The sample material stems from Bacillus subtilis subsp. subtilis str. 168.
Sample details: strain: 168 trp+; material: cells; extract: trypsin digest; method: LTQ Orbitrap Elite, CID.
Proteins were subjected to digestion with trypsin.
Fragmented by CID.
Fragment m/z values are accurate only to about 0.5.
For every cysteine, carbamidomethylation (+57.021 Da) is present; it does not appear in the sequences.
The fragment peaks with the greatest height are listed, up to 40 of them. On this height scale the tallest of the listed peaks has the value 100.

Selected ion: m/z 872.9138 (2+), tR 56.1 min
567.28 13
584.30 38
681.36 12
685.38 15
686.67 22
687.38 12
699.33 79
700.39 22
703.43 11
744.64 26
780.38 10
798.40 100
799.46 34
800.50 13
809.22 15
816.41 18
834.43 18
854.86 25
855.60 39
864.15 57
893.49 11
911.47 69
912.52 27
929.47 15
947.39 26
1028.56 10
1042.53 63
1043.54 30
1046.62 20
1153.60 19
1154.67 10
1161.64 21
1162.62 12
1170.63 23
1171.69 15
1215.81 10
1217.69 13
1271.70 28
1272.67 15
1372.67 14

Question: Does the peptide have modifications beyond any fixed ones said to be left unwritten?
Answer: No, none.

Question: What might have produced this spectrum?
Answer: TGVDTTQMIVDQDGHK
P(correct): 0.99

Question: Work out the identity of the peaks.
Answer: y5 = 584.30, y6 = 699.33, y7 = 798.40, y8 = 911.47, y9 = 1042.53, y10 = 1170.63, y11 = 1271.70, y12 = 1372.67, y13²⁺ = 744.64, b7 = 703.43, b8 = 834.43, b9 = 947.39, b10 = 1046.62, b11 = 1161.64, y5-NH3 = 567.28, y6-H2O = 681.36, y7-H2O = 780.38, y8-H2O = 893.49, y10-NH3 = 1153.60, b7-H2O = 685.38, b8-H2O = 816.41, b9-H2O = 929.47, b10-H2O = 1028.56, precursor-H2O²⁺ = 864.15, y6 isotope = 700.39, y7 isotope = 799.46, y8 isotope = 912.52, y9 isotope = 1043.54, y10-NH3 isotope = 1154.67, b11 isotope = 1162.62, y10 isotope = 1171.69, y11 isotope = 1272.67

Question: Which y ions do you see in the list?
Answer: y5, y6, y7, y8, y9, y10, y11, y12 and y13.

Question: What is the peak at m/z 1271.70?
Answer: The peak at m/z 1271.70 comes from y11, that is, the last 11 residues (TQMIVDQDGHK), charge 1+.